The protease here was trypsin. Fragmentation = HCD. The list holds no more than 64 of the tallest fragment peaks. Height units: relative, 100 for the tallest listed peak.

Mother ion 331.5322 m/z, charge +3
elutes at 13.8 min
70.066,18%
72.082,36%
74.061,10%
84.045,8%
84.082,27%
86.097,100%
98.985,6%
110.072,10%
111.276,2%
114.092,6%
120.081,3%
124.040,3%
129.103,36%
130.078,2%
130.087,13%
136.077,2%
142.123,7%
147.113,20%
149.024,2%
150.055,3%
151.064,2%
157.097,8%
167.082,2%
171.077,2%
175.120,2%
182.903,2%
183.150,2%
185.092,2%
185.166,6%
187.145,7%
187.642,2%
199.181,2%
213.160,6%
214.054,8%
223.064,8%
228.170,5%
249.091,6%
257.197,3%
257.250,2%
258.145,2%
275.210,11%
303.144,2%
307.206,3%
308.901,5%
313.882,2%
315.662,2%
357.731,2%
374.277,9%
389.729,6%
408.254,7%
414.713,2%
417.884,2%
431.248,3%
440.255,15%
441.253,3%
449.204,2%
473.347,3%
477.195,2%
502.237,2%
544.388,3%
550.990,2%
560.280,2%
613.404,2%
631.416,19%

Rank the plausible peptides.
LTM[+15.9949]SAVVKK - 99%

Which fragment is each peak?
Imm-V at 72.082; y1^2 at 74.061; Imm-K-17 at 84.082; Imm-L/I at 86.097; y1-18 at 129.103; y1-17 at 130.087; y1 at 147.113; a2 at 187.145; y3^2 at 187.642; int. VK at 228.170; int. TM[+15.9949] at 249.091; y2-18 at 257.197; int. SAV at 258.145; y2 at 275.210; y6-18^2 at 307.206; y7-64^2 at 357.731; y3 at 374.277; y7^2 at 389.729; y8-64^2 at 408.254; y8-18^2 at 431.248; y8^2 at 440.255; b4 at 449.204; y4 at 473.347; b5-18 at 502.237; y5 at 544.388; y6-18 at 613.404; y6 at 631.416

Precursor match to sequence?
Calc. m/z 331.5318, error +1.2 ppm.

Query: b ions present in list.
b4.

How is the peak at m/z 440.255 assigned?
It is y8^2 at m/z 440.255: the last 8 residues (TMSAVVKK), charge 2+.